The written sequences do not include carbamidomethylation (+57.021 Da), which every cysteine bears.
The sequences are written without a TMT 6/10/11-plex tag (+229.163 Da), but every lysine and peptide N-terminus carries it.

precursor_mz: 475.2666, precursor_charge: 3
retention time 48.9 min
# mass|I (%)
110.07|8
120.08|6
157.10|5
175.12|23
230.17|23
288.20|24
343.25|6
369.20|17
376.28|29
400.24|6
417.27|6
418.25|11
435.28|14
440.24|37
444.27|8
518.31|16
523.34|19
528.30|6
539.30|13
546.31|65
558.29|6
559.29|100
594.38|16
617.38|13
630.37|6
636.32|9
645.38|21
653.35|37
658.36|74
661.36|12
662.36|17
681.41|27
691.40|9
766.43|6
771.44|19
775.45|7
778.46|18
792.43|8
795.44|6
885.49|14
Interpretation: VDDVINVAGHR [near certain, 99%]
PTMs: only the fixed ones
Monoisotopic mass: 1422.7782 Da
Bond coverage: 8 of 10
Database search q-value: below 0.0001
Protein match: Acyl-CoA synthetase short-chain family member 3, mitochondrial (ACSS3, A0ABI7XHX6)
Residues: 652-662
Measured neutral mass: 1422.778 Da
Annotation:
mz,ion
110.07,imm(H)
175.12,y1
230.17,whole tag
369.20,y3
440.24,y4
444.27,b2
539.30,y5
559.29,b3
630.37,a4
636.32,y6-NH3
653.35,y6
658.36,b4
766.43,y7
771.44,b5
885.49,b6

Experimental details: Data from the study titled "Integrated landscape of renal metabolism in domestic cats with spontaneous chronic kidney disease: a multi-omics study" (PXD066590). The sample was prepared from Felis catus. Digested with trypsin. Instrument for these spectra: Orbitrap Fusion Lumos.